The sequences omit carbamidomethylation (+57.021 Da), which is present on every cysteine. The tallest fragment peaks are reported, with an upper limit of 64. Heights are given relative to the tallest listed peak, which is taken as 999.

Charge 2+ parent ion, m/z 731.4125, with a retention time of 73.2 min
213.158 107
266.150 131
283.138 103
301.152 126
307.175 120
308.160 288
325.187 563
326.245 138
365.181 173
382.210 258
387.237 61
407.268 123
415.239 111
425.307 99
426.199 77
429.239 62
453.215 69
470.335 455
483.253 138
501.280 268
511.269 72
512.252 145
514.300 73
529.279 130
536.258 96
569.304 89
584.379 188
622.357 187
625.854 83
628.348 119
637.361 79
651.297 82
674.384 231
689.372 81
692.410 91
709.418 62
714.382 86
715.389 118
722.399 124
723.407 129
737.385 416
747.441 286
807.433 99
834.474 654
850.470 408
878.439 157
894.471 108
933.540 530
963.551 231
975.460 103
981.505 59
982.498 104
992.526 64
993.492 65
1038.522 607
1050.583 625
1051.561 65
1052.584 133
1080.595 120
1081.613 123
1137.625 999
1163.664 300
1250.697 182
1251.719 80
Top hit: NPIGFVSYNPLLK
Probability correct: 99%
Competing matches: none found
Modifications: none; Calculated mass: 1460.8028 Da; Mass error: +5.3 ppm; Matched intensity: 53%; Bonds covered: 9 of 12; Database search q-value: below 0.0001; Order not shown by the fragments: P10-K13
Ions assigned: 307.175 (b3-18) | 308.160 (b3-17) | 325.187 (b3) | 365.181 (b4-17) | 382.210 (b4) | 470.335 (y4) | 501.280 (a5) | 511.269 (b5-18) | 512.252 (b5-17) | 514.300 (int(PIGFV)) | 529.279 (b5) | 584.379 (y5) | 625.854 (y11^2) | 628.348 (b6) | 674.384 (y12^2) | 715.389 (b7) | 722.399 (parent-18^2) | 747.441 (y6) | 834.474 (y7) | 878.439 (b8) | 933.540 (y8) | 975.460 (b9-17) | 1080.595 (y9) | 1137.625 (y10) | 1250.697 (y11)
Probable co-eluting peptide: ATQISLLDQSFLK [z=2] - 301.152 (b3) | 407.268 (y3) | 622.357 (y5) | 737.385 (y6) | 850.470 (y7) | 963.551 (y8) | 1050.583 (y9) | 1163.664 (y10)

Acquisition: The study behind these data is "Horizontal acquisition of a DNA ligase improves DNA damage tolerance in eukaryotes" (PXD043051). The sample under study is from Adineta vaga. Conditions of this sample: material: whole animal soluble protein extract. Digest: trypsin. Analysis was carried out on timsTOF Pro.